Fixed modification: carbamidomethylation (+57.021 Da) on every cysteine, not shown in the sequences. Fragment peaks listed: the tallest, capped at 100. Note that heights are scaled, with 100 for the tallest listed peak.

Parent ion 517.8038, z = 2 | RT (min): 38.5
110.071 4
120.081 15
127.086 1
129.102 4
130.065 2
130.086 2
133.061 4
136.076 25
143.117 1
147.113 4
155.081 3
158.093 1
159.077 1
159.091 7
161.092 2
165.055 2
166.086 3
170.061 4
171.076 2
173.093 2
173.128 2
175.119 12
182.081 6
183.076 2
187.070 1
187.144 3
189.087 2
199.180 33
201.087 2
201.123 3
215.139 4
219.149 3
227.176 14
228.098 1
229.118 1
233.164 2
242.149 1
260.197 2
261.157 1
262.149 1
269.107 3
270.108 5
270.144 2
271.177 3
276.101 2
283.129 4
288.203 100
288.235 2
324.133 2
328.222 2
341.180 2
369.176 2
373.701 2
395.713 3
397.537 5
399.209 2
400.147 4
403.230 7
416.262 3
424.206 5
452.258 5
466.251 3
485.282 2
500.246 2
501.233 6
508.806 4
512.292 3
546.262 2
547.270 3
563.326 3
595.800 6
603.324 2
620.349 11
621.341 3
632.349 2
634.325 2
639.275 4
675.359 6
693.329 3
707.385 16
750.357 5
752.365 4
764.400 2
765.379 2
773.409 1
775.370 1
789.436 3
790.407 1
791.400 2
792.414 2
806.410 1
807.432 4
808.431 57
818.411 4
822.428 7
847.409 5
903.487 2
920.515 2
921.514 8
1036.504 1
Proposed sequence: LLTSGFLQR 95%
Modified residues: none
Elemental formula: C47H79N13O13
Calculated monoisotopic mass: 1033.5920 Da
Share of listed intensity explained: 35%
Bonds covered: 7 of 8
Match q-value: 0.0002
Taxon: Scophthalmus maximus
Precursor neutral mass: 1033.593 Da
What each peak is: 808.43 y7, 199.18 a2, 707.39 y6, 120.08 imm F, 227.18 b2, 175.12 y1, 620.35 y5, 921.51 y8, 452.26 y8-18^2, 508.81 precursor-18^2, 563.33 y4, 416.26 y3, 395.71 y7-18^2, 603.32 y5-17, 791.40 y7-17, 328.22 b3, 790.41 y7-18, 158.09 y1-17

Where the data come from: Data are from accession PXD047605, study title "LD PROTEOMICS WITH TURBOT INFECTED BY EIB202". The sample material stems from Scophthalmus maximus. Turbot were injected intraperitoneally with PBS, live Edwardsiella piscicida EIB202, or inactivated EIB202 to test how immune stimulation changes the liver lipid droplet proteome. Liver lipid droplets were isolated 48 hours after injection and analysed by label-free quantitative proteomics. Sample details: material: liver lipid droplets; time: 48 hours post-injection; treatment: PBS injection (control). Enzymatic digestion was performed using trypsin. The instrument was Q Exactive HF, and the fragmentation method was HCD.